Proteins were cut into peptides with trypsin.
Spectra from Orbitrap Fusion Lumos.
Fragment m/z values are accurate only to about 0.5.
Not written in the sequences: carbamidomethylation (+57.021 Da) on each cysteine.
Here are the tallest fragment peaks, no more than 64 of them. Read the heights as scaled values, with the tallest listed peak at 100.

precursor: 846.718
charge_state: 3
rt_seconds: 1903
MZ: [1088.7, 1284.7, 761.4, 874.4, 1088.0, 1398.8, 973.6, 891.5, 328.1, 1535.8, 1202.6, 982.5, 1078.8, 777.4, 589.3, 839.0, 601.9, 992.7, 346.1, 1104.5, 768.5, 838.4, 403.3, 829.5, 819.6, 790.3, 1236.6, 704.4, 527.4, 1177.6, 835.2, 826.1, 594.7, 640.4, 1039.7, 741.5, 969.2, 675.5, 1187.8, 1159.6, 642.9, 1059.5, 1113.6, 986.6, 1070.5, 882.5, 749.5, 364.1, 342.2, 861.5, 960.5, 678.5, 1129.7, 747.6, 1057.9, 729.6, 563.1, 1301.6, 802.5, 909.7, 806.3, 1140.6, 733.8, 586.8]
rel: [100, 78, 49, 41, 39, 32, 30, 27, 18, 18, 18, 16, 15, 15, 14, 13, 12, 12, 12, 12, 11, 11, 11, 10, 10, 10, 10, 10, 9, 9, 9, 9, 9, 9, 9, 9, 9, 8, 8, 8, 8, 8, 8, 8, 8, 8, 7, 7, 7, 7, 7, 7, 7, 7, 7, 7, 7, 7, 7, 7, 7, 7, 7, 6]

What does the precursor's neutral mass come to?
Neutral mass: 2537.132 Da; formula: (m/z − 1.00728) × 3.

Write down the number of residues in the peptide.
It contains 23 residues.

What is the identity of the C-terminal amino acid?
Arginine, i.e. R.

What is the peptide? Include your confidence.
ESM[+15.9949]PDEANIHNPVDVIGDADVER (prob. 99%)

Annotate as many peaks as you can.
346.1 (b3-H2O), 364.1 (b3), 403.3 (y3), 589.3 (y5), 594.7 (y11²⁺), 642.9 (y12²⁺), 704.4 (y6), 761.4 (y7), 768.5 (y14²⁺), 874.4 (y8), 973.6 (y9), 986.6 (b9-NH3), 1039.7 (y19²⁺), 1059.5 (b20-H2O²⁺), 1070.5 (y10-H2O), 1088.0 (y20²⁺), 1140.6 (b10), 1187.8 (y11), 1284.7 (y12), 1398.8 (y13), 1535.8 (y14)

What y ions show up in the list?
y3, y5, y6, y7, y8, y9, y11, y12, y13, y14, y19 and y20.

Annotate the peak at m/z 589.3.
m/z 589.3 is identified as y5, representing the last 5 residues (ADVER), charge 1+.